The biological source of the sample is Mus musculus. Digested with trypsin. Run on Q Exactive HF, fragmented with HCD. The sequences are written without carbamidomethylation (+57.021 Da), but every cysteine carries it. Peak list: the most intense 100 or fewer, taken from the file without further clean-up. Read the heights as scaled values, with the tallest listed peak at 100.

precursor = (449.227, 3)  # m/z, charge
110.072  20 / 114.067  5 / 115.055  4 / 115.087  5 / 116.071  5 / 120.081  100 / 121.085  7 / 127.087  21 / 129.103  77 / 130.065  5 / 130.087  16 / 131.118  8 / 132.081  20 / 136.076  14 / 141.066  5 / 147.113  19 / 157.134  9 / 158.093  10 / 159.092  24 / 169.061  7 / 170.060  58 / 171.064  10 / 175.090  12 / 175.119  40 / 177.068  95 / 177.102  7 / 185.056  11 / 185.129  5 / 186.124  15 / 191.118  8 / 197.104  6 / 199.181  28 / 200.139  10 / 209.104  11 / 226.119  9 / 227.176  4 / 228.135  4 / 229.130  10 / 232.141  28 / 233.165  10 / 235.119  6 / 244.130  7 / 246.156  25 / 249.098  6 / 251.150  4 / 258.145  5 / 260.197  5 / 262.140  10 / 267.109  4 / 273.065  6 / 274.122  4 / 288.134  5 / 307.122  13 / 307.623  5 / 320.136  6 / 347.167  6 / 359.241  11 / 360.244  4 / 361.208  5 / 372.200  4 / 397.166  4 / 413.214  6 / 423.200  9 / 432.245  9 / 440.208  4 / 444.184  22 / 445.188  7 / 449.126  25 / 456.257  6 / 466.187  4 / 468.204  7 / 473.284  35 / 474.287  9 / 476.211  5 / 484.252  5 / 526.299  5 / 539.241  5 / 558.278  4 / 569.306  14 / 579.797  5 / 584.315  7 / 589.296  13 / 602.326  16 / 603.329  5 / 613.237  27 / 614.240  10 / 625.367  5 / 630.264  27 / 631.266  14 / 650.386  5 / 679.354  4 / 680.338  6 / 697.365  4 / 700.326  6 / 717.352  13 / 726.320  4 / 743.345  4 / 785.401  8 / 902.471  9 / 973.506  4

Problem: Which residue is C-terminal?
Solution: Lysine, K.

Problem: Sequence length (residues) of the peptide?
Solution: Length: 12 residues.

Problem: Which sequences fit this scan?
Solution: EGFLAMQHAVDK
Confidence in the match: near certain, 98%

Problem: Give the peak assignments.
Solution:
* 120.081 = imm(F)
* 129.103 = y1-H2O
* 110.072 = imm(H)
* 147.113 = y1
* 130.087 = y1-NH3
* 569.306 = y5
* 262.140 = y2
* 432.245 = y4
* 121.085 = imm(F) iso1
* 244.130 = y2-H2O
* 169.061 = b2-H2O
* 680.338 = y6-NH3
* 361.208 = y3
* 679.354 = y6-H2O
* 697.365 = y6
Likely co-fragmented peptide: WGRDDIENIAR/3 at m/z 448.89, with y1 175.119, y2 246.156, y3 359.241, y4 473.284, y5 602.326, b5 630.264, b6 743.345